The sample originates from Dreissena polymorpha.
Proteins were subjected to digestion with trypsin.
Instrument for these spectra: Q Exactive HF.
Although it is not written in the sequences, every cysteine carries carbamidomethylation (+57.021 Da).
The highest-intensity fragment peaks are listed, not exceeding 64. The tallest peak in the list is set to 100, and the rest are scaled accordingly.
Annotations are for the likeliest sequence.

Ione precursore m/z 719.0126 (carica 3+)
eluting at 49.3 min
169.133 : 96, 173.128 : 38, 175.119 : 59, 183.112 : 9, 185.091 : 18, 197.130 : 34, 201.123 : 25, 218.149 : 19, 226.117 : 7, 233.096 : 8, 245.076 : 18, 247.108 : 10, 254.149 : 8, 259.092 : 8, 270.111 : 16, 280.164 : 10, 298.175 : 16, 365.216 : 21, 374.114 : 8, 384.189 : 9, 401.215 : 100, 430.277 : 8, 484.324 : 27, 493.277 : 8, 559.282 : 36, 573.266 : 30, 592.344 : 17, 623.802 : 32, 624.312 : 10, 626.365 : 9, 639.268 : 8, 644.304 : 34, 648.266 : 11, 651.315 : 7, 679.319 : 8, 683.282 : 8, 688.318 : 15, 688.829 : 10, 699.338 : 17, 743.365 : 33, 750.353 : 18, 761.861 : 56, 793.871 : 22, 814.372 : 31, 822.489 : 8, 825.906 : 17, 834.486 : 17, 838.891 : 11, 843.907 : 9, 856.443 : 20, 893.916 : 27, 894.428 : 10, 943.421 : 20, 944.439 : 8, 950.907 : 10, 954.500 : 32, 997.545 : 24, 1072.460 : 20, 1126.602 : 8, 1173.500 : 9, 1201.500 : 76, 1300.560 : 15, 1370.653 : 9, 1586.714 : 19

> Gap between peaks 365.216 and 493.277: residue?
The gap comes to 128.061. The residue that fits is glutamine (Q), residue mass 128.059.

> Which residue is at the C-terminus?
Residue: lysine (K).

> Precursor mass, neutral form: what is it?
Take the m/z, subtract 1.00728, multiply what remains by 3, and you get 2154.016 Da.

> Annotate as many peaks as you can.
y2+ at 218.149, y3+ at 365.216, y3++ at 183.112, y4+ at 493.277, y5+ at 592.344, y7+ at 834.486, y8+ at 997.545, y9+ at 1126.602, y11+ at 1370.653, y12++ at 750.353, y13+ at 1586.714, y13++ at 793.871, y15++ at 893.916, b3+ at 270.111, y2-NH3+ at 201.123

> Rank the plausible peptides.
* GDPVTVSEDEEYNKVQFAK 99%

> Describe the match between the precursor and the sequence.
The deviation from the calculated m/z of 719.0112 is +2.0 ppm.

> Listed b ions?
b3.

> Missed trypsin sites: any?
1, C-terminal to K14.

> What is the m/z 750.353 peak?
The ion observed at m/z 750.353 is y12++. It represents the last 12 residues (EDEEYNKVQFAK), charge 2+.